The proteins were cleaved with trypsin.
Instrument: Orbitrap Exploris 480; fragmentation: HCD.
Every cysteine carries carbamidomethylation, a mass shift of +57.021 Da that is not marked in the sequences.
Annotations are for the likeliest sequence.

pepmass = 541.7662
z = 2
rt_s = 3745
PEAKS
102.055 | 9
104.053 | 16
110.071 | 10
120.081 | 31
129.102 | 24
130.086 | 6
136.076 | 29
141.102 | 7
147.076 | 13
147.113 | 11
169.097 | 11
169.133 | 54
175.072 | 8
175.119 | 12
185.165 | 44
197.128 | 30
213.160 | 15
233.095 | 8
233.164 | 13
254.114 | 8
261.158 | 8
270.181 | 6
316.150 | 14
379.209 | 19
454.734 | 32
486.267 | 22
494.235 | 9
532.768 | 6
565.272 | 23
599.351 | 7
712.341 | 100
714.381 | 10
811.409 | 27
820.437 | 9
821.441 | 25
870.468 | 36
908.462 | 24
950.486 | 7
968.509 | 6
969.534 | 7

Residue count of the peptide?
The peptide has 10 residues.

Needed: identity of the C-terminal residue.
R (arginine).

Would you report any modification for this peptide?
Nope.

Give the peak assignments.
175.119	y1 +R
379.209	y3 +GF
494.235	y4 +D
565.272	y5 +A
712.341	y6 +F
811.409	y7 +V
908.462	y8 +P
454.734	y8++
175.072	b2 +SS
254.114	b3-H2O
147.076	a2
169.133	internal PV-CO
197.128	internal PV
120.081	imm(F)

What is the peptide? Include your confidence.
{"SSPVFADGFR": "high, 99%"}
Apparently also in the isolation window: IVGVDLPQNK, 2+, precursor 541.81. Ions: y1 147.113, b2 213.160, y2 261.158, b3 270.181, y4 486.267, y5 599.351, y6 714.381, y8 870.468, y9 969.534